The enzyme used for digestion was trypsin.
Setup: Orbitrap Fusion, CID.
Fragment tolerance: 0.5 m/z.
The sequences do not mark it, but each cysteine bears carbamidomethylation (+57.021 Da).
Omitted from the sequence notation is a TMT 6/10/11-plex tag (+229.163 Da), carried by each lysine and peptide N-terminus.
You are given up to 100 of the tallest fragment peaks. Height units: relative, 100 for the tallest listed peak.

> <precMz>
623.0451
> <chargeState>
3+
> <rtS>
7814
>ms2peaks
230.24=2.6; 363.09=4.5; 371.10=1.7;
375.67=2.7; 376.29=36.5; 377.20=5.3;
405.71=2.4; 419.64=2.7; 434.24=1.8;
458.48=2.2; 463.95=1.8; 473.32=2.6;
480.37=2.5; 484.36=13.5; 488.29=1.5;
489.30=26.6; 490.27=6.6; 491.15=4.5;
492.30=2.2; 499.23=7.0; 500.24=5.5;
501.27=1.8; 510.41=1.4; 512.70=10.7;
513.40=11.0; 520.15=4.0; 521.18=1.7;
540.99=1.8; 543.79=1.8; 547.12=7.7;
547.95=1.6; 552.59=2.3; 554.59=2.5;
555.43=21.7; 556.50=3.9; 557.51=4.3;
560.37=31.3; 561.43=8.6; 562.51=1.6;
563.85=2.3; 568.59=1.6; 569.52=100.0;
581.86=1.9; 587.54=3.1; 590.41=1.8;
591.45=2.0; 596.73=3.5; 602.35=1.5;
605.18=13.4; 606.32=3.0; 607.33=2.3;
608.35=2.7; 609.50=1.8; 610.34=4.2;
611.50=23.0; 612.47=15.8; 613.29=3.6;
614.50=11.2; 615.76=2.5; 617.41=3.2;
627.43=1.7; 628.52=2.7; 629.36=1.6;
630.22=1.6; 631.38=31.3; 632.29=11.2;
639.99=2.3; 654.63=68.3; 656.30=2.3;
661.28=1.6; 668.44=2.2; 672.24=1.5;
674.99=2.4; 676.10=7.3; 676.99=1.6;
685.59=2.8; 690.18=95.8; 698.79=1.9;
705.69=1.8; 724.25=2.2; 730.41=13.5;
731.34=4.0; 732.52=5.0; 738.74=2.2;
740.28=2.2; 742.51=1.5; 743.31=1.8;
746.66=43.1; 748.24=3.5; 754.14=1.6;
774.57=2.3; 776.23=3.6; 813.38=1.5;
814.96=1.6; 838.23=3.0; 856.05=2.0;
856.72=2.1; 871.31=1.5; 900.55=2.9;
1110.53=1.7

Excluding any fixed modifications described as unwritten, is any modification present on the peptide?
No, nothing to report.

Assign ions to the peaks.
376.29: y1 | 489.30: y2 | 560.37: y3 | 631.38: y4 | 730.41: y5 | 900.55: y7 | 668.44: b4 | 484.36: b7++ | 512.70: b8++ | 569.52: b9++ | 654.63: b11++ | 690.18: b12++ | 746.66: b13++ | 377.20: y1 M+1 | 490.27: y2 M+1 | 561.43: y3 M+1 | 632.29: y4 M+1 | 731.34: y5 M+1

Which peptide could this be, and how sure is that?
GFPHGLEGLVAALK
Assignment confidence: 99%

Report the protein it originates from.
Aminoacyl tRNA synthase complex-interacting multifunctional protein 1 (PAPYR_3929, A0ABQ8UN33), residues 1114 to 1127.